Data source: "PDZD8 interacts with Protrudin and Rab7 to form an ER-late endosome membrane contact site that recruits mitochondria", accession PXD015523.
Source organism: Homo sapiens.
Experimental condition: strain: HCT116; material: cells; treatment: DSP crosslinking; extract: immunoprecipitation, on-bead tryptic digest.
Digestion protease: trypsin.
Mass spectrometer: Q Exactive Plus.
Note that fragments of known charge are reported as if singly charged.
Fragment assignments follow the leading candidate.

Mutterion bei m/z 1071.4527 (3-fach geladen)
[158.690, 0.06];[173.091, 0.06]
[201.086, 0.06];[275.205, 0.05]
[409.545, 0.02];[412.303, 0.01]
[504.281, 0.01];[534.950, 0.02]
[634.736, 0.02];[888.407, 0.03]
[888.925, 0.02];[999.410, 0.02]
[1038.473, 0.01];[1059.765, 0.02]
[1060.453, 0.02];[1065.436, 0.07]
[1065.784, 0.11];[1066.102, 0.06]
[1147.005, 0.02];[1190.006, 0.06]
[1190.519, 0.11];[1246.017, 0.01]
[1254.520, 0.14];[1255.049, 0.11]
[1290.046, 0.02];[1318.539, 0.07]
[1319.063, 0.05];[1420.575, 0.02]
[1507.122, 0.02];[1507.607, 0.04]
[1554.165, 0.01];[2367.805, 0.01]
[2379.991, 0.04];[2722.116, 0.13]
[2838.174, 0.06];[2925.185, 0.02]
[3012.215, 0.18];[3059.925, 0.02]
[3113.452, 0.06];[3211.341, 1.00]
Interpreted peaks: y_2 +KK (275.21), y_4 +ND (504.28), y_16²⁺ (888.41), y_22²⁺ (1254.52), y_23²⁺ +A (1290.05), y_24²⁺ +G (1318.54), y_26 +DS (2838.17), y_27 +S (2925.19), y_28 +S (3012.22), b_2 +AE (201.09), b_23²⁺ (1190.01), y_22-NH3²⁺ (1246.02), a_2 (173.09), precursor-H2O³⁺ (1065.44), precursor-NH3³⁺ (1065.78)
Match: AESSDSGAESEEEEAQEEVKGAEQSDNDKK (good, 90%)
PTMs: none | Chemical formula: C125H198N36O63 | Error: -1.0 ppm | Intensity explained: 33% | Bonds covered: 10 of 29 | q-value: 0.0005 | From protein: Acyl-CoA-binding domain-containing protein 5 (ACBD5, Q5T8D3) | Organism: Homo sapiens | Neutral mass: 3211.336 Da | Order not shown by the fragments: A1-E2, D5-S6, E9-E14, A15-E23, Q24-D26, N27-D28